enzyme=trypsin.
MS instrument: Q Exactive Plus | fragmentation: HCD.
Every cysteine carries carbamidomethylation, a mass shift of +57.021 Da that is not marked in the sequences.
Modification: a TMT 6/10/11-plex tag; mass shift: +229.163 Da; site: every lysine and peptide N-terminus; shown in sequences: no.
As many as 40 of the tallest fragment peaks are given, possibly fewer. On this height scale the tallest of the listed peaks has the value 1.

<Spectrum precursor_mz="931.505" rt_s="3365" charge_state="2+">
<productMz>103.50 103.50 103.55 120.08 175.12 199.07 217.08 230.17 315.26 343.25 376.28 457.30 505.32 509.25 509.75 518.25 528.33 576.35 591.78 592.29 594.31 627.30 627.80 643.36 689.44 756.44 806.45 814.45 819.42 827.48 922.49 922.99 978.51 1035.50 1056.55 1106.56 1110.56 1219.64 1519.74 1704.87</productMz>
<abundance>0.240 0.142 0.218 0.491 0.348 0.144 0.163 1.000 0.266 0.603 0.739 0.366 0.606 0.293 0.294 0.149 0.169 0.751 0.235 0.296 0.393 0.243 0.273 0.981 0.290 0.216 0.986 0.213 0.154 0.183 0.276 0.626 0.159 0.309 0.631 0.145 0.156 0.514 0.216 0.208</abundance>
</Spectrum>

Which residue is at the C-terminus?
That is arginine (R).

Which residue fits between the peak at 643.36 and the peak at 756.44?
Delta = 113.08; match: leucine or isoleucine (L/I) (residue mass 113.08).

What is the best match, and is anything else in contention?
LNADLANDLGNLFSR
Confidence: 99%

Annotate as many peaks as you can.
- imm F, 120.08
- y1, 175.12
- whole tag, 230.17
- a1, 315.26
- b1, 343.25
- b2, 457.30
- y9-NH3^2, 509.75
- b3, 528.33
- b4, 643.36
- b5, 756.44
- y7, 806.45
- b6, 827.48
- p-H2O^2, 922.49
- p-NH3^2, 922.99
- b8, 1056.55
- y10, 1106.56
- y11, 1219.64
- y14, 1519.74